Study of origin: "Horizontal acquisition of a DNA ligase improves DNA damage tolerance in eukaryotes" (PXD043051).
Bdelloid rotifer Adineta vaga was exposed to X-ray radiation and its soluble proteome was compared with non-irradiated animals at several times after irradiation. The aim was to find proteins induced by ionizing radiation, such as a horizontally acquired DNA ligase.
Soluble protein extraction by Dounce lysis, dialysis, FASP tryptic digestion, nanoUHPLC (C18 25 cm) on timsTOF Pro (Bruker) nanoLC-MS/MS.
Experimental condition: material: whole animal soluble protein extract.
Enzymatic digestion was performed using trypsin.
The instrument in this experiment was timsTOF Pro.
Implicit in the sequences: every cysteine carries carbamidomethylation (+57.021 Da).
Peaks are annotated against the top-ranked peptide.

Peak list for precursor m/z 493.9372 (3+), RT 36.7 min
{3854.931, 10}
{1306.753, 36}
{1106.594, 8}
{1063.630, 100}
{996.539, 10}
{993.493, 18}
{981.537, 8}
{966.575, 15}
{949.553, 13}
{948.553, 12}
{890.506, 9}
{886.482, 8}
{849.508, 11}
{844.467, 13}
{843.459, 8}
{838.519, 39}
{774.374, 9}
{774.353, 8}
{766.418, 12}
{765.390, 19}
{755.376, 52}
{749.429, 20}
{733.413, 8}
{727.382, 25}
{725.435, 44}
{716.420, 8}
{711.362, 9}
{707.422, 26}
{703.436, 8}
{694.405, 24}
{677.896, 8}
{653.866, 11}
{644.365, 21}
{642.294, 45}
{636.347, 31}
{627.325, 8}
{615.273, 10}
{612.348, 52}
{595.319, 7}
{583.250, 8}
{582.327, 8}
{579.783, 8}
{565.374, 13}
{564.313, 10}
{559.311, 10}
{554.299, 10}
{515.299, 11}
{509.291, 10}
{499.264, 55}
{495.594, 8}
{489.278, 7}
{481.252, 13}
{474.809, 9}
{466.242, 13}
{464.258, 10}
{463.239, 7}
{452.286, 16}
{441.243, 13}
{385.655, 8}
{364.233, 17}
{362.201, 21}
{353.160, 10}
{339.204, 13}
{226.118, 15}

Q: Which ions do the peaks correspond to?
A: 362.201 -> y3+ +SQK | 499.264 -> y4+ +H | 612.348 -> y5+ +L | 725.435 -> y6+ +I | 838.519 -> y7+ +I | 966.575 -> y8+ +Q | 1063.630 -> y9+ +P | 1306.753 -> y11+ +DK | 642.294 -> b5+ | 755.376 -> b6+ +I | 981.537 -> b8+ +IL | 481.252 -> y4-H2O+ | 595.319 -> y5-NH3+ | 707.422 -> y6-H2O+ | 949.553 -> y8-NH3+ | 727.382 -> a6+ | 226.118 -> internal PQ | 339.204 -> internal PQI | 353.160 -> internal HSQ | 364.233 -> internal ILH | 452.286 -> internal PQII | 466.242 -> internal LHSQ | 565.374 -> internal PQIIL

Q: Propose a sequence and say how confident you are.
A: (+42.01)-MDKPQIILHSQK, confident, 99%
Likely co-fragmented peptide: KPFIEVEFKGER (3+, m/z 493.60): 489.278 -> y4+ | 636.347 -> y5+ | 765.390 -> y6+ | 843.459 -> b7+ | 1106.594 -> y9+